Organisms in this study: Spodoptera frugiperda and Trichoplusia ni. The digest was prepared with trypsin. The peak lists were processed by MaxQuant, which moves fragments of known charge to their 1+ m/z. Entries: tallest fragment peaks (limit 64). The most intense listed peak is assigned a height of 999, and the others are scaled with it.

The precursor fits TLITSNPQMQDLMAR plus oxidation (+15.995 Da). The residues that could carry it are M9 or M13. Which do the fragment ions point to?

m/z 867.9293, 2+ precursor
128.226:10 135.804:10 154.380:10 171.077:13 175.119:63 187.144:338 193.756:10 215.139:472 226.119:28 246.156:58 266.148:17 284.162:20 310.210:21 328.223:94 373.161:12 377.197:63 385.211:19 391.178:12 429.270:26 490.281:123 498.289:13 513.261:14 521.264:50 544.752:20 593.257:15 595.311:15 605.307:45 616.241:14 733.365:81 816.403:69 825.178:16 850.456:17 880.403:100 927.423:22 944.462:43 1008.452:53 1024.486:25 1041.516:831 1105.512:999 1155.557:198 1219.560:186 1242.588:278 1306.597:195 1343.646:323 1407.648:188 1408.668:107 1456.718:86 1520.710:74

The site turns out to be M9: TLITSNPQM(ox)QDLMAR. Ion evidence (y3 at 377.197, y4 at 490.281 and y6 at 733.365) fits M9, not M13.

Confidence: confident, 99%
Peak assignments: 175.119 is y1; 246.156 is y2; 377.197 is y3; 490.281 is y4; 605.307 is y5; 733.365 is y6; 880.403 is y7; 1008.452 is y8; 1105.512 is y9; 1219.560 is y10; 1306.597 is y11; 1407.648 is y12; 1520.710 is y13; 215.139 is b2; 328.223 is b3; 429.270 is b4; 816.403 is y7-CH4SO; 944.462 is y8-CH4SO; 1041.516 is y9-CH4SO; 544.752 is y9-NH3++; 1155.557 is y10-CH4SO; 1242.588 is y11-CH4SO; 1456.718 is y13-CH4SO; 310.210 is b3-H2O; 498.289 is b5-H2O; 187.144 is a2; 226.119 is int PQ; 616.241 is int PQM(ox)QD